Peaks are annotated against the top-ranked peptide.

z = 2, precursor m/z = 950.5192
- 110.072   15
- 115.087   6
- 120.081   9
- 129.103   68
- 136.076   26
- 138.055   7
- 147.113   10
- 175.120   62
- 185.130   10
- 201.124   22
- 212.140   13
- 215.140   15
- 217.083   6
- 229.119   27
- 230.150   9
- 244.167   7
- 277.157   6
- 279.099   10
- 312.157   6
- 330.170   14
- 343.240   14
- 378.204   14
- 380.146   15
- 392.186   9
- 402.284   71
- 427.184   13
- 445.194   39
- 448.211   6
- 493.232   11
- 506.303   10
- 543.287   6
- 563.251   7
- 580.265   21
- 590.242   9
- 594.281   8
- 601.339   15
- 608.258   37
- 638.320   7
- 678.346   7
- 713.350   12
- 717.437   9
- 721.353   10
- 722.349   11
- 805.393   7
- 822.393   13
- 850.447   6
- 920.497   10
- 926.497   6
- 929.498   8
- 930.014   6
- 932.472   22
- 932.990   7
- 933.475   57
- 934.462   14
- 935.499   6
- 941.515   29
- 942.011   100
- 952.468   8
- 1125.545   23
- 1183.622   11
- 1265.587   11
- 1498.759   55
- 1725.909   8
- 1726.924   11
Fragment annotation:
175.12 → y1
185.13 → b2
312.16 → internal-ELS-H2O
330.17 → internal-ELS
402.28 → y3
445.19 → internal-ELSD
601.34 → y10++
717.44 → y6
926.50 → b9
941.52 → p-H2O++
942.01 → p-NH3++
1183.62 → b11
1498.76 → b14
1725.91 → b16
1726.92 → b16 13C
Matches:
#1 LAASLNEARQELSDKVR (confidence 0.90)
Modifications: none; Error: +3.4 ppm; Cleavages seen: 6 of 16; From protein: Laminin subunit alpha-3 (LAMA3, Q16787); Location: 2111-2127; Species: Homo sapiens; Precursor neutral mass: 1899.024 Da; Stretches of unproven order: L1-A2, A3-E7, A8-R9, Q10-E11, L12-D14, K15-V16

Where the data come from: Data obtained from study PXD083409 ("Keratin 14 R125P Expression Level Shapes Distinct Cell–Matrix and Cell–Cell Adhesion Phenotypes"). Sample: Homo sapiens. The enzyme used for digestion was trypsin. Instrument | Q Exactive HF.